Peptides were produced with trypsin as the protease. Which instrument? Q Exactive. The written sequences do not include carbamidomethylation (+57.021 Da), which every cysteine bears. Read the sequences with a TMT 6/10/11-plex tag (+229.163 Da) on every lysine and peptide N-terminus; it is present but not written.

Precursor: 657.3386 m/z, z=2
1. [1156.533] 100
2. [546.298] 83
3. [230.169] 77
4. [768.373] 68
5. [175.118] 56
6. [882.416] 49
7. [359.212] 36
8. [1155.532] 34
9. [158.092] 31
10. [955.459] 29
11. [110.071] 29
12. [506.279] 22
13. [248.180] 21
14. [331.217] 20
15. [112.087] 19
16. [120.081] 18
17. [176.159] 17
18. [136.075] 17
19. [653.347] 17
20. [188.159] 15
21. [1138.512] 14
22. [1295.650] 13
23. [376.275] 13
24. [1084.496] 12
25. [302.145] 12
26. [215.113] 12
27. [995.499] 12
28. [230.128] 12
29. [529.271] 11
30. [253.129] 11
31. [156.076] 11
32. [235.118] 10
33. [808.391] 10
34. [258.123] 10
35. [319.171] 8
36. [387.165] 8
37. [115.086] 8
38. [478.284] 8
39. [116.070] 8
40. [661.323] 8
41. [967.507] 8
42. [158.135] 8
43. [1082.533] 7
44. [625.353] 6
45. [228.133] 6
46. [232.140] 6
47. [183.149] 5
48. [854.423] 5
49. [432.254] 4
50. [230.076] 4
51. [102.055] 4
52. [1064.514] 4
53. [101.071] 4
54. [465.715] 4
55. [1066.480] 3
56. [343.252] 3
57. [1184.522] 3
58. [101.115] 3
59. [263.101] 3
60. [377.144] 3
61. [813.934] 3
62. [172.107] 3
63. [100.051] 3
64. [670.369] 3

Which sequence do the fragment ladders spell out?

For the precursor at m/z 657.3386 in charge state 2+, the neutral mass is 1312.663 Da.

y ladder as read from the C-terminus, with water plus a proton (19.018) as the base:
y1 175.118: +156.100 = R
y2 232.140: +57.022 = G
y3 319.171: +87.031 = S
y4 432.254: +113.083 = L/I
y5 546.298: +114.044 = N
y6 661.323: +115.025 = D
y7 808.391: +147.068 = F
y8 955.459: +147.068 = F
The whole peptide (MH+) lies 358.21 above the last y ion, matching E with the terminal +229.16

b-ion ladder, read starting at the N-terminus, from a single proton (1.007):
b1 359.212: +358.205 = E with the terminal +229.16
b2 506.279: +147.067 = F
b3 653.347: +147.068 = F
b4 768.373: +115.026 = D
b5 882.416: +114.043 = N
b6 995.499: +113.083 = L/I
b7 1082.533: +87.034 = S
From the last b ion up to MH+ less water: 213.13 = a gap that could be G + R, or N + V

So the match is EFFDNLSGR, and its mass works out to 1312.661 Da. The ladders do not distinguish L from I.

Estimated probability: 99%
Assignments: 546.298 is y5, 230.169 is tag ion, 768.373 is b4, 175.118 is y1, 882.416 is b5, 359.212 is b1, 158.092 is y1-NH3, 955.459 is y8, 506.279 is b2, 331.217 is a1, 112.087 is R-NH3 immonium, 120.081 is F immonium, 653.347 is b3, 302.145 is y3-NH3, 215.113 is y2-NH3, 995.499 is b6, 529.271 is y5-NH3, 808.391 is y7, 319.171 is y3, 478.284 is a2, 661.323 is y6, 967.507 is a6, 1082.533 is b7, 625.353 is a3, 228.133 is int NL, 232.140 is y2, 854.423 is a5, 432.254 is y4, 230.076 is int DN, 102.055 is E immonium, 1064.514 is b7-H2O, 263.101 is int FD, 377.144 is int FDN